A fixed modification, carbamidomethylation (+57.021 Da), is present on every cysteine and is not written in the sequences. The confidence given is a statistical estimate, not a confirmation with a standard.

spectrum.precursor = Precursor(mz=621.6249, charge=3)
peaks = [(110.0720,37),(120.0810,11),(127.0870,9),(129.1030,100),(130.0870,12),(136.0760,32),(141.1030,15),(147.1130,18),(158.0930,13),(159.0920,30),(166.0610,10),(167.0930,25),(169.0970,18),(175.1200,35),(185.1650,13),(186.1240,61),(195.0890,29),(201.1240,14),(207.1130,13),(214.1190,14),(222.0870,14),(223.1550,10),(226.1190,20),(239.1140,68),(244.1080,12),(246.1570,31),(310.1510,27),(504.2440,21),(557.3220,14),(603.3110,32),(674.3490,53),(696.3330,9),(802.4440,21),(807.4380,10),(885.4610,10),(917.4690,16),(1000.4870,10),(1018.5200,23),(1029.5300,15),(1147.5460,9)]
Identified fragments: y1+ at 175.12, y2+ at 246.16, y4+ at 504.24, y5+ at 603.31, y6+ at 674.35, y7+ at 802.44, y8+ at 917.47, y9+ at 1018.52, y10+ at 1147.55, b2+ at 239.11, b3+ at 310.15, y1-NH3+ at 158.09, y4-NH3++ at 244.11, H immonium at 110.07, Y immonium at 136.08, W immonium at 159.09
Best candidate: THAYGWETDKAVEEAR
Assignment confidence: 0.99
Runners-up: none close
Modified residues: none
Mass error: -3.5 ppm
Matched intensity: 49%
Cleavages seen: 11 of 15
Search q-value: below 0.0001
Observed mass: 1861.853 Da
Stretches of unproven order: T1-H2, Y4-W6

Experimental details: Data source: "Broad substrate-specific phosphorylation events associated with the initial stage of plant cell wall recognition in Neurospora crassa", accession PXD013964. Species of origin: Neurospora crassa. Digested with trypsin. The peptides were measured on Q Exactive.